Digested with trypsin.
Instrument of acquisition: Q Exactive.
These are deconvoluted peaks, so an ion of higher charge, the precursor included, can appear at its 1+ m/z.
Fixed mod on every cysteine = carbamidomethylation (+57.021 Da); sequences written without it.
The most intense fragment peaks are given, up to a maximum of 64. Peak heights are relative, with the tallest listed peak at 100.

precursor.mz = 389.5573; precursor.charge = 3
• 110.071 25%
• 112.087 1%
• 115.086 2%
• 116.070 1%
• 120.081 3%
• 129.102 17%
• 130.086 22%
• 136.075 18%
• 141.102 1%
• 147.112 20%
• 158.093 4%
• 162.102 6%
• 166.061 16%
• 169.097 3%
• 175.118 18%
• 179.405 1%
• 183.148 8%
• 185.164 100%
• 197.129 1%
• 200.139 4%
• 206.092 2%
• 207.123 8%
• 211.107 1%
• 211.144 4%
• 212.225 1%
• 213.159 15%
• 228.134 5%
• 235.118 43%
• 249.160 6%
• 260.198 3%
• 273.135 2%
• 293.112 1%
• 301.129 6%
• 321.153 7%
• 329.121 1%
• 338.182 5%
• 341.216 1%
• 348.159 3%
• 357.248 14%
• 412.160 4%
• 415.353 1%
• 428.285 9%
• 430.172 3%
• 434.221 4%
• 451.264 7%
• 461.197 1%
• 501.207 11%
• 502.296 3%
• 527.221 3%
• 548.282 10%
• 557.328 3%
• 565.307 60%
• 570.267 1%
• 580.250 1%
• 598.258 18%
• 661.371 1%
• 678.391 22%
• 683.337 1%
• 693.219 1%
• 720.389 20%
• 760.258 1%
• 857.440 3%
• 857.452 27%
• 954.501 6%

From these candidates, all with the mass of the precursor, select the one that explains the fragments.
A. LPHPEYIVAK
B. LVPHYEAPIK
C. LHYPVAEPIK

B
Matched ions (b and y): 2 for A, 9 for B and 4 for C.

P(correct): 0.99
Annotated peaks: y1 147.11 | y2 260.20 | y3 357.25 | y4 428.29 | y5 557.33 | y6 720.39 | y7 857.45 | y8 954.50 | b2 213.16 | y1-18 129.10 | y1-17 130.09 | a2 185.16 | internal-AP-28 141.10 | internal-AP 169.10 | internal-PI-28 183.15 | internal-VP 197.13 | internal-PH-28 207.12 | internal-PI 211.14 | internal-PH 235.12 | internal-HY-28 273.14 | internal-YE 293.11 | internal-HY 301.13 | internal-HYE-18 412.16 | internal-HYE 430.17 | internal-HYEA 501.21 | internal-PHYE 527.22 | internal-PHYEA 598.26 | imm(H) 110.07 | imm(Y) 136.08